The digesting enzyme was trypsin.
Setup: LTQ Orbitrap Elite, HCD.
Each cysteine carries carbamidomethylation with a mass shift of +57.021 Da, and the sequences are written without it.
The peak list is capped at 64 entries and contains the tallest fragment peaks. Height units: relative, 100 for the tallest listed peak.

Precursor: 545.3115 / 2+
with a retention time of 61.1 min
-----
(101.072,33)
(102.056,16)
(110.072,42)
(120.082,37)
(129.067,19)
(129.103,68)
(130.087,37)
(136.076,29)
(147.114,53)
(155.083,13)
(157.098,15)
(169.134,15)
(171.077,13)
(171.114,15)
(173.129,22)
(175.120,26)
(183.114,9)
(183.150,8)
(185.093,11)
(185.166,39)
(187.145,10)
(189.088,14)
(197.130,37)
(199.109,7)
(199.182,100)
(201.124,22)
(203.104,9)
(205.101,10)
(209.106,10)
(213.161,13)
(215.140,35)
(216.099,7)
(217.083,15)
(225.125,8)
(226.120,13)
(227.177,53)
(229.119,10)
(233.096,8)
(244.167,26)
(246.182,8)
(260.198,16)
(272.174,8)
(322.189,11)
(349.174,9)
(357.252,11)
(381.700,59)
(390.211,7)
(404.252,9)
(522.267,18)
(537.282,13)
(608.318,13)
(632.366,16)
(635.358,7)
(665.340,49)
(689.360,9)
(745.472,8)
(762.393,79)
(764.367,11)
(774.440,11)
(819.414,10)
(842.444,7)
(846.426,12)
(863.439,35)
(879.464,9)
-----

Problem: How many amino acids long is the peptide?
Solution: The peptide has 10 residues.

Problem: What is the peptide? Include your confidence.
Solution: LITPGAFQSR
Match confidence: secure

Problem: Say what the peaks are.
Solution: 199.18 (a2), 762.39 (y7), 381.70 (y7++), 227.18 (b2), 665.34 (y6), 120.08 (imm F), 863.44 (y8), 101.07 (imm Q), 175.12 (y1), 226.12 (int PGA), 608.32 (y5), 537.28 (y4), 390.21 (y3)

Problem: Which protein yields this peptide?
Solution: FACT complex subunit POB3 (POB3, Q5ALL8), residues 349 to 358.

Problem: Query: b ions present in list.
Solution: b2.

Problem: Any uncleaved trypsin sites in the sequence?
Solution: Missed cleavages: none.